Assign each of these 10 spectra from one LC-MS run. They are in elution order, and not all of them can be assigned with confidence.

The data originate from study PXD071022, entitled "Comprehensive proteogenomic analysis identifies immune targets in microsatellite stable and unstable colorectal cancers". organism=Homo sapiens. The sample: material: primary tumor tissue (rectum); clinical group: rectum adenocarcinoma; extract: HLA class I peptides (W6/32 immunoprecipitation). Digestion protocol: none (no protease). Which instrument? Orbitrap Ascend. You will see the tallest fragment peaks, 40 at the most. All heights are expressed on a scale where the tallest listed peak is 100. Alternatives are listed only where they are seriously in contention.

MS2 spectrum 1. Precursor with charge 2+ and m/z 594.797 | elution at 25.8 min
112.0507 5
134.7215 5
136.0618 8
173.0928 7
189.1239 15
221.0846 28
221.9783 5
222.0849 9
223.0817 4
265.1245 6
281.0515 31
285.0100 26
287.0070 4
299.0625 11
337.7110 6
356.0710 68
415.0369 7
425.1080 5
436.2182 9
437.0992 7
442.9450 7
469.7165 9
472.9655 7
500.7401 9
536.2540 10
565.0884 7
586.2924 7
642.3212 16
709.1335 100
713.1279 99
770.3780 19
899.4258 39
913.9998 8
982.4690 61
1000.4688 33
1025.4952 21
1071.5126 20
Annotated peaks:
- 189.12: y2 +AV
- 642.32: b5
- 770.38: b6 +Q
- 899.43: b7 +E
- 1000.47: b8 +T
- 500.74: b8²⁺
- 1071.51: b9 +A
- 536.25: b9²⁺
- 982.47: b8-H2O
- 586.29: precursor-NH3²⁺
Possible peptides:
- IQREDQETAV, 0.90
Elemental formula: C48H81N15O20 | Theoretical neutral mass: 1187.5782 Da | Bond coverage: 5 of 9 | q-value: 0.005 | Observed mass: 1187.579 Da

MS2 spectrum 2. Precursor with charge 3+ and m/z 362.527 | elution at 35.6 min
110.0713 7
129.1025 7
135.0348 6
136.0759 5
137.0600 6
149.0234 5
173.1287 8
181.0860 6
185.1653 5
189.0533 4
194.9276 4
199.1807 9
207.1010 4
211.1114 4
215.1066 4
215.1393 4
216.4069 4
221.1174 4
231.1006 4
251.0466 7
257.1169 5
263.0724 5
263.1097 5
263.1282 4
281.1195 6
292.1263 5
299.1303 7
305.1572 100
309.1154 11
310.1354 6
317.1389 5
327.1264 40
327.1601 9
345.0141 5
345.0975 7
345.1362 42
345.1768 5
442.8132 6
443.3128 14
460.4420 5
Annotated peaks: no ion series assigned
Possible peptides: no confident match
Observed mass: 1084.559 Da

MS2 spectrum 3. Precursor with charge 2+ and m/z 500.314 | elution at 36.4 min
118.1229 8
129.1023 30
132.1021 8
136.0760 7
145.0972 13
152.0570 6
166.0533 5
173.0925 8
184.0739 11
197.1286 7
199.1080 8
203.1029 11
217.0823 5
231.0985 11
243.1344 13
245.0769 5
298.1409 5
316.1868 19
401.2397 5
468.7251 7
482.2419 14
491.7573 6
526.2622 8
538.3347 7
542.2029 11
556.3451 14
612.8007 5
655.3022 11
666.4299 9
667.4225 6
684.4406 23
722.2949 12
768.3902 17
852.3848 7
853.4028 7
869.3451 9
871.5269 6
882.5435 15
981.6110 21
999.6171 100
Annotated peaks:
- 203.10: y2 +PS
- 316.19: y3 +I
- 871.53: y8
- 556.35: b5
- 684.44: b6 +K
- 538.33: b5-H2O
- 666.43: b6-H2O
- 999.62: precursor
Possible peptides:
- KAVKEKIPS, 0.40
Observed mass: 998.613 Da

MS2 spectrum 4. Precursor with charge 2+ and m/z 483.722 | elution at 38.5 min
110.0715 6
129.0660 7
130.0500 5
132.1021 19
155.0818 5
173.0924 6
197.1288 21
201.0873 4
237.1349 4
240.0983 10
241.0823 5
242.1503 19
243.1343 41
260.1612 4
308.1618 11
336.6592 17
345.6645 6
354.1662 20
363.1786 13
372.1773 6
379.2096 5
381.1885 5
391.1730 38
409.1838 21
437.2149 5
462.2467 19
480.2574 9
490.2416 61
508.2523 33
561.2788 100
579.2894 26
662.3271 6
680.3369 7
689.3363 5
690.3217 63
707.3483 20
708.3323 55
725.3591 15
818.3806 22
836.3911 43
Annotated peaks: no ion series assigned
Possible peptides: not identified
Observed mass: 965.429 Da

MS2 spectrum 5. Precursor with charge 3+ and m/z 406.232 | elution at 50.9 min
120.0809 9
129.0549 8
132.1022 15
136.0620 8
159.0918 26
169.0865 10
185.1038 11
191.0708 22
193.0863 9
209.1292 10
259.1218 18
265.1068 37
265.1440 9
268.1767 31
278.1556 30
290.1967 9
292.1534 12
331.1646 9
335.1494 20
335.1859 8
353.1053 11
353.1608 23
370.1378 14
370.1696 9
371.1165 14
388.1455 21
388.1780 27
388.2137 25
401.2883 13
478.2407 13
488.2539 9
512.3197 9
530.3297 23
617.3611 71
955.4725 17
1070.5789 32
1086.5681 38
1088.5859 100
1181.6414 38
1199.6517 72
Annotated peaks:
- 132.10: y1 +L
- 401.29: y3 +RI
- 530.33: y4 +E
- 617.36: y5 +S
- 1088.59: y8 +RWE
- 512.32: y4-H2O
- 1070.58: y8-H2O
- 268.18: b2-NH3
- 292.15: b4-NH3²⁺
- 955.47: b7-NH3
- 478.24: b7-NH3²⁺
- 159.09: W immonium
Possible peptides:
- KRWESERIL, 0.98
Elemental formula: C54H89N17O15 | Theoretical neutral mass: 1215.6724 Da | Bond coverage: 5 of 8 | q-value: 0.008 | Observed mass: 1215.674 Da

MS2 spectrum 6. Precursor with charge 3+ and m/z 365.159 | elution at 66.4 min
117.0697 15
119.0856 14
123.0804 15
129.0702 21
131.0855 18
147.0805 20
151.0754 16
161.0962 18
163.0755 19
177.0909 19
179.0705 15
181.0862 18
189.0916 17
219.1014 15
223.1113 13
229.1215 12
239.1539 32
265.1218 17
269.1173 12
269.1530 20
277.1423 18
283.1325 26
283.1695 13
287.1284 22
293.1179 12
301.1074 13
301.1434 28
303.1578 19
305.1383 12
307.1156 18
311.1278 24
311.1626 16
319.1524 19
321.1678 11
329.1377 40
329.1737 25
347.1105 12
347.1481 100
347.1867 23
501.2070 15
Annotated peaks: no ion series assigned
Possible peptides: no reliable match
Observed mass: 1092.455 Da

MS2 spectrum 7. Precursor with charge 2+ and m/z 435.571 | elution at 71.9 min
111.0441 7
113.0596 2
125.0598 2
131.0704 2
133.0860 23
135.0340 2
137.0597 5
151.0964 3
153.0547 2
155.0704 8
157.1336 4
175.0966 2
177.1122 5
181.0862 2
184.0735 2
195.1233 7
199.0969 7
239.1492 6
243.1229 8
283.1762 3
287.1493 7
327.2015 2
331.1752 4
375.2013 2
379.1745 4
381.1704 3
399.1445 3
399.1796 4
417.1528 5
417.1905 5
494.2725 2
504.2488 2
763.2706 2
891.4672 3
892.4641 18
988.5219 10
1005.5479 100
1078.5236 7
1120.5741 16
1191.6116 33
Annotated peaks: no ion series assigned
Possible peptides: unknown
Observed mass: 869.127 Da

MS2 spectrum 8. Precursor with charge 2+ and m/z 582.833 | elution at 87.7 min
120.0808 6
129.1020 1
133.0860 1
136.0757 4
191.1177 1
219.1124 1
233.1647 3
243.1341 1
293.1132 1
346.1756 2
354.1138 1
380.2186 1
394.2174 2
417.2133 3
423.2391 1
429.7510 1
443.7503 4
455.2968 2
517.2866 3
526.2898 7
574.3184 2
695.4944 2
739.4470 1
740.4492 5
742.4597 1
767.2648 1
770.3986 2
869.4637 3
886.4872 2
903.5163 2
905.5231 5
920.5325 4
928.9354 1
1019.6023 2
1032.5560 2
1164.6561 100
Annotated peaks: no ion series assigned
Possible peptides: no confident match
Observed mass: 1163.651 Da

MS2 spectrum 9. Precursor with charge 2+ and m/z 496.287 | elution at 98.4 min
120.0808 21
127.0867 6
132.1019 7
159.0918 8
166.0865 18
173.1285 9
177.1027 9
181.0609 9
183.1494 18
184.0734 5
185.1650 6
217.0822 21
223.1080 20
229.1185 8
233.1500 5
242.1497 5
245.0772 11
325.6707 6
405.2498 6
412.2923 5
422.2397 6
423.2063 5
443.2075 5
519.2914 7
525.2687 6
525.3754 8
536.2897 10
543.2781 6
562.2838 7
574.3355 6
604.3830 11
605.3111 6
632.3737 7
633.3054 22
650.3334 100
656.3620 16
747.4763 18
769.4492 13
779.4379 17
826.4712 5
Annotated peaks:
- 132.10: y1 +L
- 423.21: b4
- 536.29: b5 +I
- 650.33: b6 +N
- 633.31: b6-NH3
- 405.25: PPPI internal
- 422.24: PPIN internal
- 519.29: PPPIN internal
- 632.37: PPINPI internal
Possible peptides:
- MPPPINPIL, 0.85
Elemental formula: C47H78N10O11S | Theoretical neutral mass: 990.5572 Da | Bond coverage: 4 of 8 | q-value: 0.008 | Observed mass: 990.559 Da
Another precursor seems to contribute: DEGKLLIGF, charge 2, m/z 496.28; its peaks: y1 166.09, y2 223.11, b2 245.08, b5 543.28, b6 656.36, y7 747.48, b7 769.45, b8 826.47

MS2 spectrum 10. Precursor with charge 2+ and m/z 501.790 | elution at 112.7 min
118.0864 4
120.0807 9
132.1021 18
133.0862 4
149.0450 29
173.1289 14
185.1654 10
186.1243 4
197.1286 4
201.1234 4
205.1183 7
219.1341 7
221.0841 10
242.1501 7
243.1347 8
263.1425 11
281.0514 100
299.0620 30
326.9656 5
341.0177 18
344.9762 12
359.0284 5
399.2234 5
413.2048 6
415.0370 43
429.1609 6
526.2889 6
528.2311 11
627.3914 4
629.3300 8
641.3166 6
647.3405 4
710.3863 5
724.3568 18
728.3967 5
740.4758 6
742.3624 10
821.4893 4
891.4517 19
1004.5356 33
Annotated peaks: no ion series assigned
Possible peptides: unknown
Observed mass: 1001.565 Da